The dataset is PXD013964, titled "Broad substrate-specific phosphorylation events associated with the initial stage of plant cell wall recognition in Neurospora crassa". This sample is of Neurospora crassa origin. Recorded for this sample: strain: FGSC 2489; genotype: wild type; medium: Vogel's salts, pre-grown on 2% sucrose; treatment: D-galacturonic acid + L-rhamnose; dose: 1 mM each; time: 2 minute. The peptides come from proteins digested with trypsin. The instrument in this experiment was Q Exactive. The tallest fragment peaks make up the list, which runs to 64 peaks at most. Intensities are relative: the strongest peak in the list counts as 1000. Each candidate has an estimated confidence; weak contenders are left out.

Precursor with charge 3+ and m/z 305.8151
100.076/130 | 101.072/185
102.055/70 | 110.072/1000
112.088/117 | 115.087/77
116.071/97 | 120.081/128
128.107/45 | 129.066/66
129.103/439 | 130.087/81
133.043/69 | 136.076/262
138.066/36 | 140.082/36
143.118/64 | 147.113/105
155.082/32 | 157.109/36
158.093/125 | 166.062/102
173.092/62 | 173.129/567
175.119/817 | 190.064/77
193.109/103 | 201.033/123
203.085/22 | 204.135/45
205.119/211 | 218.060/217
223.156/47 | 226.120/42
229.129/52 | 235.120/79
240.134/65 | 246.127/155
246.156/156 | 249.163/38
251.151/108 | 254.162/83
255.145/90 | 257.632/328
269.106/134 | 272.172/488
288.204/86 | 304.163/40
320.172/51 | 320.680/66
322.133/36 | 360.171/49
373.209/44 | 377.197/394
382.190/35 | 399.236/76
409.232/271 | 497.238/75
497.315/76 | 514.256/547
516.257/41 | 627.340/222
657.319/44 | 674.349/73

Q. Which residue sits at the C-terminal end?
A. R, that is, arginine.

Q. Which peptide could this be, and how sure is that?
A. AGC(+57.02)IHMAR
Confidence in the match: high, 99%
Could also be: nothing close

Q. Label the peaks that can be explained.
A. 101.072 -> a2, 110.072 -> immonium H, 112.088 -> immonium R-NH3, 129.066 -> b2, 133.043 -> immonium C(cam), 157.109 -> y1-H2O, 158.093 -> y1-NH3, 175.119 -> y1, 190.064 -> int. GC(+57.02)-CO, 203.085 -> int. MA, 218.060 -> int. GC(+57.02), 223.156 -> int. IH-CO, 229.129 -> y2-NH3, 246.156 -> y2, 251.151 -> int. IH, 257.632 -> y4++, 269.106 -> int. HM, 360.171 -> y3-NH3, 377.197 -> y3, 382.190 -> int. IHM, 514.256 -> y4, 627.340 -> y5

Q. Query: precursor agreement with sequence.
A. Theoretical m/z = 305.8144, thus error = +2.2 ppm.

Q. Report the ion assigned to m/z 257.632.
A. Ion y4++ is the peak at m/z 257.632: the last 4 residues (HMAR), charge 2+.